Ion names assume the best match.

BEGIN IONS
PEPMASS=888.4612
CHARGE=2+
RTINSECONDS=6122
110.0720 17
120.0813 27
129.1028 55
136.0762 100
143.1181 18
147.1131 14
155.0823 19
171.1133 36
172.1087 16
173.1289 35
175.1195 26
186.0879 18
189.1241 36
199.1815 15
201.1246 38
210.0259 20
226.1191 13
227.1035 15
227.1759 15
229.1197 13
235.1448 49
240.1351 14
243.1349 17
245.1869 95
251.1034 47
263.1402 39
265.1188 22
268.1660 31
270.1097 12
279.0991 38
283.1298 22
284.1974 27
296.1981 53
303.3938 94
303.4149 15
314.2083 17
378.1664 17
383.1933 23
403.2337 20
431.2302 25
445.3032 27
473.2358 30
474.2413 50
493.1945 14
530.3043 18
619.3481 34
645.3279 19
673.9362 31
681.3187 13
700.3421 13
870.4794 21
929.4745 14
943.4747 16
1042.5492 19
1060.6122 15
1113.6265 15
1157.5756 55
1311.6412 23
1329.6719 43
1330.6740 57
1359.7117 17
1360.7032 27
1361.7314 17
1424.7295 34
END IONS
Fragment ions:
ion	m/z
imm(Y)	136.0762
y_2-18	171.1133
y_2	189.1241
a_2	199.1815
b_2	227.1759
y_6	619.3481
b_9	943.4747
b_10	1042.5492
b_11	1157.5756
b_13	1311.6412
b_14	1424.7295
Putative IDs:
- ILKDDATGEVDPGLYVA (strong)
Modifications: none
Elemental formula: C79H126N18O28
Calculated mass: 1774.8989 Da
Error: +5.0 ppm
Backbone bonds with an ion: 7 of 16
From protein: NADPH:adrenodoxin oxidoreductase, mitochondrial (dare, Q9V3T9)
Taxon: Drosophila melanogaster
Order not fixed by the main ion series: K3-E9, P12-G13, V16-A17

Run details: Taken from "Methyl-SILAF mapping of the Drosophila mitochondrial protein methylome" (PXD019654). The sample analysed here came from Drosophila melanogaster. The digestion used trypsin. Frag. method: HCD.